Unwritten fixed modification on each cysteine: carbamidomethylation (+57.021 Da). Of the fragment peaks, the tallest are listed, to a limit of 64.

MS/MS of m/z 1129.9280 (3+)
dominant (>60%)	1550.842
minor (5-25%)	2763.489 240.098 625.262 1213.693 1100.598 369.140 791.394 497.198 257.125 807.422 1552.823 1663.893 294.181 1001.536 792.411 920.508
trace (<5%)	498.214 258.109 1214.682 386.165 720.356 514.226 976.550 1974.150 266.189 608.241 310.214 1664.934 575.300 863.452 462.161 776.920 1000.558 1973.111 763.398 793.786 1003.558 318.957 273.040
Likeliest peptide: (pyro)-QQEQQPPVPAEEAPLVLPPINEAVAAIIDEAK, probability 0.90
Elemental formula: C152H243N37O50 | Monoisotopic mass: 3386.7610 Da | Mass error: +0.4 ppm | Share of listed intensity explained: 65% | Backbone bonds with an ion: 8 of 31 | Protein: Tetratricopeptide SHNi-TPR domain-containing protein (BJF96_g7130, A0A2J8BY16) | Location: 8-39 | Taxon: Verticillium dahliae | Precursor neutral mass: 3386.762 Da
Assigned peaks: b2 (240.098), int QQ (257.125), int QE (258.109), int PPV (294.181), int PLV (310.214), b3 (369.140), int QEQ (386.165), b4 (497.198), int PAEEA (498.214), int QEQQ (514.226), y5 (575.300), b5-17 (608.241), b5 (625.262), y10 (1000.558), y15 (1550.842), y19 (1973.111), y27 (2763.489)

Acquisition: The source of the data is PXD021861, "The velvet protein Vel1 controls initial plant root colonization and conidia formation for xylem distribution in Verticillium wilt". Organism of origin: Verticillium dahliae JR2. The sample: strain: JR2; material: mycelium; medium: potato dextrose medium; time: 72 h growth; extract: GFP-Trap affinity pull-down. Proteolytic enzyme: trypsin. MS instrument: Q Exactive HF. Note that fragments of known charge are reported as if singly charged.